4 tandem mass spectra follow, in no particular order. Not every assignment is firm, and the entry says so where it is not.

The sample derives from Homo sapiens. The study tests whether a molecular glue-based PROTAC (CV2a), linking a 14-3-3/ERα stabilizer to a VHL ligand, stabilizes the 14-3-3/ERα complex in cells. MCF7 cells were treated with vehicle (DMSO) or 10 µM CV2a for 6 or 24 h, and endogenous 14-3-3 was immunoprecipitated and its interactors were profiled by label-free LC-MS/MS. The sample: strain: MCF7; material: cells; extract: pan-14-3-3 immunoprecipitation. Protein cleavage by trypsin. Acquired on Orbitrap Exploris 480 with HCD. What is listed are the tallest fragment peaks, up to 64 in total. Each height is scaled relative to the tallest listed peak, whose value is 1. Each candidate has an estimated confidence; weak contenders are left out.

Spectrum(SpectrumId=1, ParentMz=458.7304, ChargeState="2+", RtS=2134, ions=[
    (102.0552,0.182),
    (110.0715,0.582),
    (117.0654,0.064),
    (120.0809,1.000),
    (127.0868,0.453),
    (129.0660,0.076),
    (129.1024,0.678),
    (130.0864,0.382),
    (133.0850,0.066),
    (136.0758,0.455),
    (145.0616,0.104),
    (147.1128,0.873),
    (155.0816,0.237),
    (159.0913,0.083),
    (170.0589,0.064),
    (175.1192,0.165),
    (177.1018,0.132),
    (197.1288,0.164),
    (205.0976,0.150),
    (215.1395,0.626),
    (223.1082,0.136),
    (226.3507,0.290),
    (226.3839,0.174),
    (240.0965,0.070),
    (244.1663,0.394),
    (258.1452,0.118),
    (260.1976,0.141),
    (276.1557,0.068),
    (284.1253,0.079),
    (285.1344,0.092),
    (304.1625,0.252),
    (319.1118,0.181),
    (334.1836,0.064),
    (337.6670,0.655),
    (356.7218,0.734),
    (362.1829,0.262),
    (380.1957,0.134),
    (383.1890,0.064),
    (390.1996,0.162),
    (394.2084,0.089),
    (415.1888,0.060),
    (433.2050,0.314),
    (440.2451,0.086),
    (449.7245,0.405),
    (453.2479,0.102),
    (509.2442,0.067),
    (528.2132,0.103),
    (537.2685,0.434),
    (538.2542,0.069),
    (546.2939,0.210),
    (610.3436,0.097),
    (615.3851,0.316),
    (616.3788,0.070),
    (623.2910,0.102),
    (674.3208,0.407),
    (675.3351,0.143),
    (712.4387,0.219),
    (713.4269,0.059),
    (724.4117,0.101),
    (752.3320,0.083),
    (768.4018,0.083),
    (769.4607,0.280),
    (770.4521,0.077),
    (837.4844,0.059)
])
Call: EIHFNEK - 99%
Explained peaks:
102.0552,a(1)
110.0715,immonium H
120.0809,immonium F
129.1024,y(1)-H2O
130.0864,y(1)-NH3
147.1128,y(1)
215.1395,a(2)
258.1452,y(2)-H2O
276.1557,y(2)
285.1344,int(HF)
337.6670,y(5)^2
362.1829,b(3)-H2O
380.1957,b(3)
390.1996,y(3)
394.2084,y(6)^2
449.7245,prec-H2O^2
537.2685,y(4)
623.2910,b(5)-H2O
674.3208,y(5)
752.3320,b(6)-H2O

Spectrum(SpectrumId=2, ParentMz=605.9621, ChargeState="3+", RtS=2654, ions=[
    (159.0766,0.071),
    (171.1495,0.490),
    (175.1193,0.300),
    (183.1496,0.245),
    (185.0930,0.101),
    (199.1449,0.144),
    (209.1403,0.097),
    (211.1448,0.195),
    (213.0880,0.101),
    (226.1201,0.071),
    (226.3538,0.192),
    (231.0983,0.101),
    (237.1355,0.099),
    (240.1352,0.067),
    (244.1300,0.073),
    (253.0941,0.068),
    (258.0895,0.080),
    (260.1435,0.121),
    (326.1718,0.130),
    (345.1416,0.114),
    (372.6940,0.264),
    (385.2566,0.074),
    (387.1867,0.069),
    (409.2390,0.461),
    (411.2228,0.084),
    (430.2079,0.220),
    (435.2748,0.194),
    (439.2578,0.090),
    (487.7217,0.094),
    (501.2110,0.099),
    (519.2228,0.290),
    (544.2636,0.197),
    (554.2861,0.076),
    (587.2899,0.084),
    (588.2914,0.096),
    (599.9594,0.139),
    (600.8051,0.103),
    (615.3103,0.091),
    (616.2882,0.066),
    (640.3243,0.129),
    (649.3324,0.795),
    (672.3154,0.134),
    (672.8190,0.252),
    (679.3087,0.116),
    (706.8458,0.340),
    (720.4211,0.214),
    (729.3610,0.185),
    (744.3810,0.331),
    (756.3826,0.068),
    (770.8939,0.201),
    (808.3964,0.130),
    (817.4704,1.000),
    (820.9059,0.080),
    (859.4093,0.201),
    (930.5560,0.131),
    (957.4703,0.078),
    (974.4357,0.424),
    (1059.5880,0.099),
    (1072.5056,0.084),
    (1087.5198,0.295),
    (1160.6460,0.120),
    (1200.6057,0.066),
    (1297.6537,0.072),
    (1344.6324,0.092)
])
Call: GSMKDPLLDDHGDFIR - 99%
Explained peaks:
175.1193,y(1)
183.1496,int(PL-CO)
185.0930,int(DP-CO)
211.1448,int(PL)
213.0880,int(DP)
244.1300,int(KD)
253.0941,int(DH)
258.0895,b(3)-H2O
260.1435,int(MK)
326.1718,int(DPL)
372.6940,y(6)^2
430.2079,y(7)^2
435.2748,y(3)
439.2578,int(DPLL)
487.7217,y(8)^2
501.2110,b(5)-H2O
519.2228,b(5)
544.2636,y(9)^2
554.2861,int(PLLDD)
599.9594,prec-H2O^3
600.8051,y(10)^2
640.3243,y(11)-H2O^2
649.3324,y(11)^2
706.8458,y(12)^2
729.3610,b(7)
744.3810,y(6)
770.8939,y(13)^2
859.4093,y(7)
957.4703,b(9)
974.4357,y(8)
1072.5056,b(10)
1087.5198,y(9)
1200.6057,y(10)
1297.6537,y(11)

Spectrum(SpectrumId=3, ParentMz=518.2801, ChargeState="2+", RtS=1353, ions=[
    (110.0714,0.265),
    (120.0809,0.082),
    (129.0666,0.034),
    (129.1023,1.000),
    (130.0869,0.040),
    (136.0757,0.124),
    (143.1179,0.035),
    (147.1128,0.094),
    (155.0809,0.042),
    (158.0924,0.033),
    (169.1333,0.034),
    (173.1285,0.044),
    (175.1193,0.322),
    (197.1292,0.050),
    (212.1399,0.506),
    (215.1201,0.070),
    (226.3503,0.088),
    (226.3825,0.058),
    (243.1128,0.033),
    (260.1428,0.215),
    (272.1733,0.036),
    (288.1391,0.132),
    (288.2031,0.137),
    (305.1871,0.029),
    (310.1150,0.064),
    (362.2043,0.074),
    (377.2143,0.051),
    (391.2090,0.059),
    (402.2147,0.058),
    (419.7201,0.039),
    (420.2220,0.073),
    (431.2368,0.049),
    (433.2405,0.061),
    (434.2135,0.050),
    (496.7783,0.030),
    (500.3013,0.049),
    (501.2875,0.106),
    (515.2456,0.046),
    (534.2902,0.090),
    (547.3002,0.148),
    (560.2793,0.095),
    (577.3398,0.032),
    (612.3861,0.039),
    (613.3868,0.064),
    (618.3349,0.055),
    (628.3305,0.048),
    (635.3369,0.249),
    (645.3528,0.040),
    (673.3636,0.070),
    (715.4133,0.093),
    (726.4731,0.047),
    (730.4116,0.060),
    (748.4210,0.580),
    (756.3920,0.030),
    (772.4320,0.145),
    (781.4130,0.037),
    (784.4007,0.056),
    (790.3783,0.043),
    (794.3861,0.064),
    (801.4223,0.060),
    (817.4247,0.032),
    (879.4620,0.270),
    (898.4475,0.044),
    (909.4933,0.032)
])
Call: (cam)-VMLTTAGGTK - 80%
Explained peaks:
129.0666,int(AG)
129.1023,a(1)
130.0869,y(1)-NH3
147.1128,y(1)
260.1428,a(2)
288.1391,b(2)
362.2043,y(4)
433.2405,y(5)
534.2902,y(6)
635.3369,y(7)
730.4116,y(8)-H2O
748.4210,y(8)
879.4620,y(9)

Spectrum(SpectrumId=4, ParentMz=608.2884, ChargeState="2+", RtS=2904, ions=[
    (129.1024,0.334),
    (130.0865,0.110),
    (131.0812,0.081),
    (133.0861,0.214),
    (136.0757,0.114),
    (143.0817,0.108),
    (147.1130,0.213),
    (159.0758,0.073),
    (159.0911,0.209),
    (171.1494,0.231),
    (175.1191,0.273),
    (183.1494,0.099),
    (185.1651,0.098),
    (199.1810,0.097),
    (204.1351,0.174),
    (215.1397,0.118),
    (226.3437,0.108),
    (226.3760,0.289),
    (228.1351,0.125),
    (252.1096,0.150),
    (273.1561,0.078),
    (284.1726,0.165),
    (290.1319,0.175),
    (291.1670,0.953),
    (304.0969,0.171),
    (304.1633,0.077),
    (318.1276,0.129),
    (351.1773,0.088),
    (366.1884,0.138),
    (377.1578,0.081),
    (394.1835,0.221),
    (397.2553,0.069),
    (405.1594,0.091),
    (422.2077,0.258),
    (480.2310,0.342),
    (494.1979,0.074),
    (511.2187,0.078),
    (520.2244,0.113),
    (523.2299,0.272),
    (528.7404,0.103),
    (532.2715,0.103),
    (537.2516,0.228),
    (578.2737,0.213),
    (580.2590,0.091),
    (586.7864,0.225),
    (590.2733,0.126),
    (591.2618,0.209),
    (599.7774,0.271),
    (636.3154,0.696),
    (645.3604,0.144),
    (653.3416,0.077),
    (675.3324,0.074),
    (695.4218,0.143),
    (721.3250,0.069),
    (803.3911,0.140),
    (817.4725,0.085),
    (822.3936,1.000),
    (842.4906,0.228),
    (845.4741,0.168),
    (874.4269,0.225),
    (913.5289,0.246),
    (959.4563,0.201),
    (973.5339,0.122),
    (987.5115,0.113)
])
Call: (carb)-VNHWLTC(cam)SR - 90%
Explained peaks:
143.0817,b(1)
159.0911,immonium W
175.1191,y(1)
366.1884,a(3)
377.1578,b(3)-NH3
394.1835,b(3)
405.1594,y(3)-NH3
480.2310,y(7)^2
523.2299,y(4)
528.7404,y(8)-NH3^2
537.2516,y(8)^2
580.2590,b(4)
599.7774,prec-NH3^2
636.3154,y(5)
675.3324,b(5)-H2O
822.3936,y(6)
959.4563,y(7)